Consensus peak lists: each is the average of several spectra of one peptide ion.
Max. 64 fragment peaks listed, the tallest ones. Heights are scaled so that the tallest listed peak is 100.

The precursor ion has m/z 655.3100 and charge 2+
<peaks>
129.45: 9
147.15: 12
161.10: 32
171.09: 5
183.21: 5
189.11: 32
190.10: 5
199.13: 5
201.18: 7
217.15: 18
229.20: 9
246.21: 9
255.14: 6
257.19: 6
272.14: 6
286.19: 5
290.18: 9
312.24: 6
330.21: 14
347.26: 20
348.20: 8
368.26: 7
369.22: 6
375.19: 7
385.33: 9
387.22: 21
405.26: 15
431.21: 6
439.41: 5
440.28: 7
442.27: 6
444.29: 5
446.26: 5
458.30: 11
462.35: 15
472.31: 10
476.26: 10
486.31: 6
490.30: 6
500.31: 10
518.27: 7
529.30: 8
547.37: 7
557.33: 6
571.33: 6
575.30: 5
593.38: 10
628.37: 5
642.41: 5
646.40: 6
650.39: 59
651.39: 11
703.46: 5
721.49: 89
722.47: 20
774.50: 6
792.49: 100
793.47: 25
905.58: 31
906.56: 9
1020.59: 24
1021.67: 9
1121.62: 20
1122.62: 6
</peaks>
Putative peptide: GMTDLAAGMDTVK
Confidence: high, 99%
Next best: none in contention
Modified residues: none; Matched intensity: 77%
Assignments:
y(1)	147.15
a(2)	161.10
b(2)-H2O	171.09
b(2)	189.11
y(2)-NH3	229.20
y(2)	246.21
b(3)-H2O	272.14
b(3)	290.18
y(3)-NH3	330.21
y(3)	347.26
b(4)-H2O	387.22
b(4)	405.26
y(4)	462.35
a(5)	490.30
b(5)-H2O	500.31
b(5)	518.27
b(6)-H2O	571.33
y(5)-H2O	575.30
y(5)	593.38
b(7)-H2O	642.41
precursor-H2O^2	646.40
y(6)	650.39
y(6) M+1	651.39
y(7)-H2O	703.46
y(7)	721.49
y(7) M+1	722.47
y(8)-H2O	774.50
y(8)	792.49
y(8) M+1	793.47
y(9)	905.58
y(9) M+1	906.56
y(10)	1020.59
y(10) M+1	1021.67
y(11)	1121.62
y(11) M+1	1122.62

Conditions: Organism(s): Zea mays. Acquired with HCD fragmentation. Fragment tolerance: 0.5 m/z.